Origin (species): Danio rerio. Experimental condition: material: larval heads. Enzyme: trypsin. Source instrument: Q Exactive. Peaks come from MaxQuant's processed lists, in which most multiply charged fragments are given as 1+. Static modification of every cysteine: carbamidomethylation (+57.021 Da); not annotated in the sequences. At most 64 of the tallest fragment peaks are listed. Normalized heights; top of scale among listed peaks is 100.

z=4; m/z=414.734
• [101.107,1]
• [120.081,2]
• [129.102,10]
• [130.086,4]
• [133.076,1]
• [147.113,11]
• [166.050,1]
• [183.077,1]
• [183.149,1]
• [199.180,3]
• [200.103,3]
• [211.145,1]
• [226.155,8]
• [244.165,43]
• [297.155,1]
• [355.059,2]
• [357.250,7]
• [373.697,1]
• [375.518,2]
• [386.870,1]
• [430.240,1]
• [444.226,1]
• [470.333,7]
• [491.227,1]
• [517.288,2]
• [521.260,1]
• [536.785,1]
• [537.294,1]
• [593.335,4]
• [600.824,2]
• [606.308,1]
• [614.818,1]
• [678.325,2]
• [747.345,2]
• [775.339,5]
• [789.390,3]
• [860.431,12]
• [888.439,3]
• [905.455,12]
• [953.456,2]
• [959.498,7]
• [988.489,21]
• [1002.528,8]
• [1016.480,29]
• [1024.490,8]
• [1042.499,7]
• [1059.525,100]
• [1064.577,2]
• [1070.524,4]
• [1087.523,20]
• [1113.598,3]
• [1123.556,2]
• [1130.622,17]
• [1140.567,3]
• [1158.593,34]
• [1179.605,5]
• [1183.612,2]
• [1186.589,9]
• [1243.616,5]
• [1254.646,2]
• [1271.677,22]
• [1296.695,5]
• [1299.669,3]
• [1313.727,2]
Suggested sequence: QSERETELRGLLPK, highly likely
Modifications: none
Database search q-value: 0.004
Taxon: Danio rerio
Precursor neutral mass: 1654.907 Da
Residues whose order the peaks leave open: Q1-G10
What each peak is: y1 at 147.113; y2 at 244.165; y3 at 357.250; y4 at 470.333; b10 at 1186.589; b11 at 1299.669; y1-H2O at 129.102; y1-NH3 at 130.086; y2-H2O at 226.155; a10 at 1158.593; a11 at 1271.677; K immonium at 101.107